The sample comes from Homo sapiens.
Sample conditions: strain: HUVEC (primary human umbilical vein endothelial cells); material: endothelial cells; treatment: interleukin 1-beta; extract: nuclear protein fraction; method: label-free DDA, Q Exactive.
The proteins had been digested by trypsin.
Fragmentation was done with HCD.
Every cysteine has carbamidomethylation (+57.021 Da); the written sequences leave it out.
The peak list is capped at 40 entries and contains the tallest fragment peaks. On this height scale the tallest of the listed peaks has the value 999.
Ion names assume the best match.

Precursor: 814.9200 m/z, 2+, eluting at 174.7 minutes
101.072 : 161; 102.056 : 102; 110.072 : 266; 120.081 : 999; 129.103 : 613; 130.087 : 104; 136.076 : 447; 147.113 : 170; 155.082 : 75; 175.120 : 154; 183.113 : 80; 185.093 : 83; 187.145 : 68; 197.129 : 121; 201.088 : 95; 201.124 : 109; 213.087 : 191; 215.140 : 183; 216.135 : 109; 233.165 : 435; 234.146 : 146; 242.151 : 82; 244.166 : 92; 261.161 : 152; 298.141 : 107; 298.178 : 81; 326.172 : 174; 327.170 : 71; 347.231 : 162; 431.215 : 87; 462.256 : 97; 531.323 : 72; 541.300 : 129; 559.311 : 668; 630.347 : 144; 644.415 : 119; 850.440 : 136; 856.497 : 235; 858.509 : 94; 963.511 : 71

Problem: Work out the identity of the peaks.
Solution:
Imm-F 120.081
y_1-H2O 129.103
y_1-NH3 130.087
Imm-Y 136.076
y_1 147.113
internal LS-H2O 183.113
internal PN(deam)-CO 185.093
internal LS 201.124
internal PN(deam) 213.087
y_2-H2O 216.135
a_2 233.165
y_2 234.146
b_2 261.161
internal PN(deam)L 326.172
y_3 347.231
y_4 462.256
y_5-H2O 541.300
y_5 559.311
y_6 630.347
y_8 850.440
y_9 963.511

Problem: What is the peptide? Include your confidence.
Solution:
1. FLGSGGFIGYAPN(deam)LSK (very high, 99%)